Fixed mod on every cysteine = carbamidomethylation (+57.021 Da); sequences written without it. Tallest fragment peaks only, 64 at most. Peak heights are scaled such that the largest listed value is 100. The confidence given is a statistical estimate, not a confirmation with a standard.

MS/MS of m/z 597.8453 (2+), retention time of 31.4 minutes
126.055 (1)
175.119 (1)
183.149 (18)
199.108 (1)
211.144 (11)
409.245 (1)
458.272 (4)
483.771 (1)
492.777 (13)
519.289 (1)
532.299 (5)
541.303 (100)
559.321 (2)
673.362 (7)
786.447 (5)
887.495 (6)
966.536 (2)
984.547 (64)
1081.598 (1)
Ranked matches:
1. LPPTLNTPVSR: 99%
Calculated monoisotopic mass: 1193.6768 Da
Mass error: -0.6 ppm
Backbone bonds with an ion: 8 of 10
Order not fixed by the main ion series: P8-S10
Fragment ions:
- 175.119: y1
- 183.149: a2
- 199.108: int. PT
- 211.144: b2
- 409.245: b4
- 458.272: y4
- 483.771: y9-H2O++
- 492.777: y9++
- 532.299: y10-H2O++
- 541.303: y10++
- 559.321: y5
- 673.362: y6
- 786.447: y7
- 887.495: y8
- 966.536: y9-H2O
- 984.547: y9
- 1081.598: y10

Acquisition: The peptide ions were fragmented by HCD. Source: synthetic peptides.